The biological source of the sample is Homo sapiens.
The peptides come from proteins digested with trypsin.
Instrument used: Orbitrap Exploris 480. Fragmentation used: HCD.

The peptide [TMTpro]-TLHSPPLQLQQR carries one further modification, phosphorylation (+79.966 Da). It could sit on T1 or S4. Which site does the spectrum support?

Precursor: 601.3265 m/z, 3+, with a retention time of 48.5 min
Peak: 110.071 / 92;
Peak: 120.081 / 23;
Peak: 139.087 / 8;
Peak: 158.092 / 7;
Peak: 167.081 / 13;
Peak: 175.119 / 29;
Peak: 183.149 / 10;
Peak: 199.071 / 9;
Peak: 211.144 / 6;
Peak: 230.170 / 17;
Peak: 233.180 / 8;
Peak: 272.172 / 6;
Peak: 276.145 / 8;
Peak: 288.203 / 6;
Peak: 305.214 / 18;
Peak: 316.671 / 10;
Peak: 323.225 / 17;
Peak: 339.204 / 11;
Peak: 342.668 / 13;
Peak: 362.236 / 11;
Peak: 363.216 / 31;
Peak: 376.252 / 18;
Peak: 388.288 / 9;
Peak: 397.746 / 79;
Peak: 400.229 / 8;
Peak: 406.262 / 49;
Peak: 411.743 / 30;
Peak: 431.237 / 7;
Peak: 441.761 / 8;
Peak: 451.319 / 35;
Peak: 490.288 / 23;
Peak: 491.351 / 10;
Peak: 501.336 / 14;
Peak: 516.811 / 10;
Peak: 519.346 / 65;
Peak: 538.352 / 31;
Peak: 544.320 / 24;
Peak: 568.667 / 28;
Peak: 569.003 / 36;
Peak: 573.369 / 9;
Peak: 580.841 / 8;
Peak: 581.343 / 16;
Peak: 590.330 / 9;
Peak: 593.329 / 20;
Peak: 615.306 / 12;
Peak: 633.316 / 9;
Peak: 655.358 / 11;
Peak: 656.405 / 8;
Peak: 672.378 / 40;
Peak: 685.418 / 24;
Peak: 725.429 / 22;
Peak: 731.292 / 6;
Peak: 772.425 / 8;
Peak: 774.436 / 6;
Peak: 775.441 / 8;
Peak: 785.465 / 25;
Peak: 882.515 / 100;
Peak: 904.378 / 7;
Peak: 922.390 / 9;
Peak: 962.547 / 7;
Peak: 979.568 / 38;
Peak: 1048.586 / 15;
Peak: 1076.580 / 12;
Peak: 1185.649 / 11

So it is S4: [TMTpro]-TLHS[Phospho]PPLQLQQR. The site that agrees with b1 at 406.262, b2 at 519.346 and b3 at 656.405 is S4 and not T1.

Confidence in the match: firm
Assigned peaks: 882.515: y7, 110.071: imm H, 519.346: b2, 406.262: b1, 672.378: y5, 979.568: y8, 569.003: p-H3PO4+++ isotope, 363.216: b4-H3PO4++, 411.743: b5-H3PO4++, 175.119: y1, 568.667: p-H3PO4+++, 785.465: y6, 544.320: y4, 490.288: y8++, 725.429: b4-H3PO4, 593.329: y10-H3PO4++, 305.214: cleaved tag, 1048.586: y9-H3PO4, 501.336: b2-H2O, 1185.649: y10-H3PO4, 339.204: int(PLQ), 655.358: y5-NH3, 183.149: int(PL-CO), 516.811: b7-H3PO4++, 491.351: a2, 633.316: y10-H2O++, 580.841: b8-H3PO4++, 441.761: y7++, 656.405: b3, 431.237: y3, 962.547: y8-NH3, 158.092: y1-NH3, 211.144: int(PL)